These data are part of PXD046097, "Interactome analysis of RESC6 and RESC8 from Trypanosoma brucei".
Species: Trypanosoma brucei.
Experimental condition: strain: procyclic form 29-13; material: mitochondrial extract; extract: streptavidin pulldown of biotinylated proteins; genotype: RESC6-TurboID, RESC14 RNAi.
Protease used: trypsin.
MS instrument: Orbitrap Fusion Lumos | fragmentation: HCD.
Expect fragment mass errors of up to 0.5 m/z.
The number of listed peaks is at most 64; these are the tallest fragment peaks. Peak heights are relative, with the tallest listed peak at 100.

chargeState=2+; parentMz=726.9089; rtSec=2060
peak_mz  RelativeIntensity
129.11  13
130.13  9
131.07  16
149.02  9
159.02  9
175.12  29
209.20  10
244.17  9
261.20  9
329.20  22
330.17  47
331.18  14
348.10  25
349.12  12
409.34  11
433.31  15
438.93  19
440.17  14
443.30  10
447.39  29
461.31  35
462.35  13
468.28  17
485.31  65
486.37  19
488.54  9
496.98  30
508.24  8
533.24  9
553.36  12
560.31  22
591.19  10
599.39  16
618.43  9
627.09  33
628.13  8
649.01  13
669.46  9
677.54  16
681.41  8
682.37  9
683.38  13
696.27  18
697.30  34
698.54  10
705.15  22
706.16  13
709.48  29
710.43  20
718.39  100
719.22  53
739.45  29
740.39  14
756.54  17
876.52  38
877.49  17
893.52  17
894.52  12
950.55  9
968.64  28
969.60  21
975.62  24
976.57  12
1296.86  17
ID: VTFIVHGVDRGPR
How sure: 0.99
Other possibilities: none close
Precursor mass error: +2.4 ppm | Share of listed intensity explained: 55% | Bond coverage: 9 of 12 | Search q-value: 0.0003 | From protein: Acetyl-CoA carboxylase, putative (Tb08.10K10.720, Q57YR7) | Protein's organism: Trypanosoma brucei | Neutral mass: 1451.803 Da | Order not fixed by the main ion series: G7-D9, G11-P12
Peak labels: 175.12 y1+; 329.20 y3+; 330.17 b3-H2O+; 348.10 b3+; 433.31 a4+; 443.30 b4-H2O+; 447.39 y8++; 461.31 b4+; 462.35 b4+ 13C; 468.28 y4-NH3+; 485.31 y4+; 486.37 y4+ 13C; 496.98 y9++; 553.36 y10++; 560.31 b5+; 627.09 y11++; 669.46 a6+; 677.54 y12++; 681.41 y6-H2O+; 682.37 y6-NH3+; 697.30 b6+; 718.39 p-H2O++; 756.54 y7+; 893.52 y8+; 894.52 y8+ 13C; 950.55 b9-H2O+; 968.64 b9+; 969.60 b9+ 13C